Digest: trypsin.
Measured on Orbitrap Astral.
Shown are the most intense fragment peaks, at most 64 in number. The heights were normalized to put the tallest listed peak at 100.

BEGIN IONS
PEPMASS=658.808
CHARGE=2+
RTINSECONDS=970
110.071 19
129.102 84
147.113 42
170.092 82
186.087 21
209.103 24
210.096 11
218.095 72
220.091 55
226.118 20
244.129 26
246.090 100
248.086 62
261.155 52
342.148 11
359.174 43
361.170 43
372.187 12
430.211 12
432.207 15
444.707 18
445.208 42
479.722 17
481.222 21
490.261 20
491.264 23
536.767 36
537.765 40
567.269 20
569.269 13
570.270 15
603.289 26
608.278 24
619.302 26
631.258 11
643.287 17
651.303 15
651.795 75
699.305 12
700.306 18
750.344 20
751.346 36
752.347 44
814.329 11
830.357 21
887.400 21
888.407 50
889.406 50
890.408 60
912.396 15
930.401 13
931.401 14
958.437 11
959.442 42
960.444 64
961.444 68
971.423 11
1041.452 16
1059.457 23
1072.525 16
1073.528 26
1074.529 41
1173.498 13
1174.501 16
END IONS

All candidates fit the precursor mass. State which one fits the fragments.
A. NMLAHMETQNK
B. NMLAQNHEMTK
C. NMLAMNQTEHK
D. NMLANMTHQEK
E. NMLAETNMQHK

NMLAHMETQNK, choice A. Matched b and y ions by option: 12 for A, 7 for B, 7 for C, 8 for D and 7 for E.

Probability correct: 99%
Peak identities:
  147.113 y1
  261.155 y2
  490.261 y4
  619.302 y5
  750.344 y6
  887.400 y7
  958.437 y8
  479.722 y8++
  246.090 b2
  359.174 b3
  430.211 b4
  567.269 b5
  129.102 y1-H2O
  244.129 y2-NH3
  372.187 y3-NH3
  342.148 b3-NH3
  218.095 a2
  110.071 imm(H)